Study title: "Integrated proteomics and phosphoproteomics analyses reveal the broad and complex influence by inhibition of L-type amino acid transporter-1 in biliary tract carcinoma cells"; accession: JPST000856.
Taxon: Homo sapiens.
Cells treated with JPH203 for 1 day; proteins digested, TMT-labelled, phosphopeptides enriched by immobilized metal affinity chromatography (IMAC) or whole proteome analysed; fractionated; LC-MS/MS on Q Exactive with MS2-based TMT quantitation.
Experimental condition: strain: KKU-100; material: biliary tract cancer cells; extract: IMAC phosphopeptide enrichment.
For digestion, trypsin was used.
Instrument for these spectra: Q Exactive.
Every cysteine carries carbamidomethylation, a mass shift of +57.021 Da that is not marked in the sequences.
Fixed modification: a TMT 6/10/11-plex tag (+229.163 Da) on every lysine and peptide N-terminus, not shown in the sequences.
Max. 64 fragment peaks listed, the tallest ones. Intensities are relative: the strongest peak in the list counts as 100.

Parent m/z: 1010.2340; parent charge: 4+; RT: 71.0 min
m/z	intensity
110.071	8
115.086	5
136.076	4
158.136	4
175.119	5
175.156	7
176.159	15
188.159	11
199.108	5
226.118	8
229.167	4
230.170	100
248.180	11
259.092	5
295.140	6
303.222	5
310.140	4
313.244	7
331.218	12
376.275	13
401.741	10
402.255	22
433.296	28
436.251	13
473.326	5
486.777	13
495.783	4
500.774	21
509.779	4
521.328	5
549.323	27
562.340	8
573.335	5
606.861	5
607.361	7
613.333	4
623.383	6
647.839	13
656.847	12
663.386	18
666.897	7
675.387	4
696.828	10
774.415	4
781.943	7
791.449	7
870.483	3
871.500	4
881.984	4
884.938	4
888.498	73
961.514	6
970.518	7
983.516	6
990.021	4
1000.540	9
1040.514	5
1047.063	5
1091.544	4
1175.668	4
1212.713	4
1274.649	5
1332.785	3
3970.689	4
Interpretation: TAFPRS(+79.97)EPQS(+79.97)PTEELSEAETESKPQTEGK (prob. 85%) / TAFPRS(+79.97)EPQSPTEELS(+79.97)EAETESKPQTEGK (prob. 10%)
Localization is not certain.
Modifications: phosphorylation on S6 and phosphorylation on S10; Chemical formula: C158[13C]12H274N39[15N]3O66P2; Monoisotopic mass: 4036.9164 Da; Mass error: -2.4 ppm; Matched intensity: 69%; Bonds covered: 16 of 28; Taxon: Homo sapiens; Observed mass: 4036.907 Da
Peak annotations for the first candidate:
376.275	y1
433.296	y2
562.340	y3
663.386	y4
791.449	y5
888.498	y6
623.383	y7++
1332.785	y8
666.897	y8++
781.943	y10++
881.984	y12++
990.021	y14++
1274.649	y19++
331.218	b1
402.255	b2
549.323	b3
401.741	b5++
774.415	y5-NH3
870.483	y6-H2O
871.500	b6-H3PO4
436.251	b6-H3PO4++
1000.540	b7-H3PO4
500.774	b7-H3PO4++
613.333	b9-H3PO4++
696.828	b10-H3PO4++
303.222	a1
521.328	a3
199.108	int. PT
226.118	int. PQ
259.092	int. EE
675.387	int. TESK
230.170	intact tag